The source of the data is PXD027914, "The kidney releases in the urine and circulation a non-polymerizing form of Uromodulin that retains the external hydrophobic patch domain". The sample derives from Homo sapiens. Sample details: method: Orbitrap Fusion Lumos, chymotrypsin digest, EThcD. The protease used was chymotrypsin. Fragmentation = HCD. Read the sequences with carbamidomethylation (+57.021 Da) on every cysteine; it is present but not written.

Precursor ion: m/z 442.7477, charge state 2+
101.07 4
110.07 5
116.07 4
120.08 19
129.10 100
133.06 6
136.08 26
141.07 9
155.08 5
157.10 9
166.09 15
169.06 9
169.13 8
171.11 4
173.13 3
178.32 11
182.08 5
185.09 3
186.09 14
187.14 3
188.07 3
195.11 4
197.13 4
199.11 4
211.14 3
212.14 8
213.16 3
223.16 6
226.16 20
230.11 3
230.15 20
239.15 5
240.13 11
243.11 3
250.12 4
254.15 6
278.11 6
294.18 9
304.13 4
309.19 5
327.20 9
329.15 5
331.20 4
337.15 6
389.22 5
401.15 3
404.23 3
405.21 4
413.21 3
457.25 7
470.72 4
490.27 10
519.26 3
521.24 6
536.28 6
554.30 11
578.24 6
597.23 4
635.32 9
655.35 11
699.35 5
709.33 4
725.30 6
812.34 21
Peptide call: TKTPKYF
Confidence in the match: 99%
Runners-up: none found
Modifications: none; Formula: C43H65N9O11; Precursor error: +0.6 ppm; Bonds covered: 5 of 6; Source protein: Complement C3 (C3, P01024); Protein positions: 358-364; Measured neutral mass: 883.481 Da; Stretches of unproven order: T1-K2
Marked peaks:
101.07 4 ?
110.07 5 ?
116.07 4 ?
120.08 19 imm(F)
129.10 100 ?
133.06 6 ?
136.08 26 imm(Y)
141.07 9 ?
155.08 5 ?
157.10 9 ?
166.09 15 y1
169.06 9 ?
169.13 8 ?
171.11 4 ?
173.13 3 ?
178.32 11 ?
182.08 5 ?
185.09 3 ?
186.09 14 ?
187.14 3 ?
188.07 3 ?
195.11 4 ?
197.13 4 ?
199.11 4 ?
211.14 3 ?
212.14 8 b2-H2O
213.16 3 ?
223.16 6 ?
226.16 20 ?
230.11 3 ?
230.15 20 b2
239.15 5 ?
240.13 11 ?
243.11 3 ?
250.12 4 ?
254.15 6 ?
278.11 6 ?
294.18 9 ?
304.13 4 ?
309.19 5 internal KTP-H2O
327.20 9 internal KTP
329.15 5 y2
331.20 4 b3
337.15 6 ?
389.22 5 internal PKY
401.15 3 ?
404.23 3 ?
405.21 4 ?
413.21 3 ?
457.25 7 y3
470.72 4 ?
490.27 10 internal TPKY
519.26 3 ?
521.24 6 ?
536.28 6 y4-H2O
554.30 11 y4
578.24 6 ?
597.23 4 ?
635.32 9 ?
655.35 11 y5
699.35 5 ?
709.33 4 ?
725.30 6 ?
812.34 21 ?